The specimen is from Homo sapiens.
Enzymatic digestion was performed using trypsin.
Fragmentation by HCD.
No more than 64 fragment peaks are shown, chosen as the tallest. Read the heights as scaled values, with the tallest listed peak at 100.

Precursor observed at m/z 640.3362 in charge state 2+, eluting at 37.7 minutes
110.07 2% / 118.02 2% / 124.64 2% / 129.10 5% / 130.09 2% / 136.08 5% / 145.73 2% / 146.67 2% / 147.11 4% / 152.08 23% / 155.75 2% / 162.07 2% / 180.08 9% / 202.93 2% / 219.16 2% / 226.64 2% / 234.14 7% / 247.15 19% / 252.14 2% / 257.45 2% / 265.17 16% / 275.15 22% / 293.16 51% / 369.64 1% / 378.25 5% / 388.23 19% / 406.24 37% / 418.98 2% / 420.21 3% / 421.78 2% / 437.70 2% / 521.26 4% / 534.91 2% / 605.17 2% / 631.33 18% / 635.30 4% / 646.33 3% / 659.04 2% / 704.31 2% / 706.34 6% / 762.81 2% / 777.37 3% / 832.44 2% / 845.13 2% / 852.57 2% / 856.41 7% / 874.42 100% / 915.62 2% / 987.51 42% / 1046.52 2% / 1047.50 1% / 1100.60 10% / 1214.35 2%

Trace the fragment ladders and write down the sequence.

Precursor m/z 640.3362, charge 2+, neutral mass 1278.658 Da.

In the y series, reading runs from the C-terminus and begins at water plus a proton (19.018):
y1 147.11: +128.09 = K
y2 234.14: +87.03 = S
y(n) 420.21: +186.07 = a gap that could be W, or A + D, or E + G
y(n) 521.26: +101.05 = T
y(n) 635.30: +114.04 = N
y(n) 706.34: +71.04 = A
y(n) 777.37: +71.03 = A
y(n) 874.42: +97.05 = P
y(n) 987.51: +113.09 = L/I
y(n) 1100.60: +113.09 = L/I
Last y ion to whole peptide (MH+): 179.07 = H with the terminal +42.01

b series (read from the N-terminus; start 1.007, a proton):
b1 180.08: +179.07 = H with the terminal +42.01
b2 293.16: +113.08 = L/I
b3 406.24: +113.08 = L/I
b(n) 1046.52: +640.28 = a stretch of undetermined residues
Last b -> MH+ - H2O (whole peptide): 215.13 = a gap that could be K + S

From these steps alone: [Acetyl]-HLLPAANT<186.07>SK. Read L as L or I.

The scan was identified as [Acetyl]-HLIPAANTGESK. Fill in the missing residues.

The gap of 186.07 is GE, calculated 186.064.
Total: 1278.657 Da calculated, 1278.658 Da from the precursor.

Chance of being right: 0.99
Fragment assignments: y9 at 874.42, b2 at 293.16, y10 at 987.51, b3 at 406.24, a1 at 152.08, b2-H2O at 275.15, b3-H2O at 388.23, prec-H2O++ at 631.33, a2 at 265.17, y11 at 1100.60, b1 at 180.08, y2 at 234.14, y9-H2O at 856.41, y7 at 706.34, y1-H2O at 129.10, a3 at 378.25, y5 at 521.26, y6 at 635.30, y1 at 147.11, y8 at 777.37, y4 at 420.21, b10 at 1046.52, y1-NH3 at 130.09, imm(H) at 110.07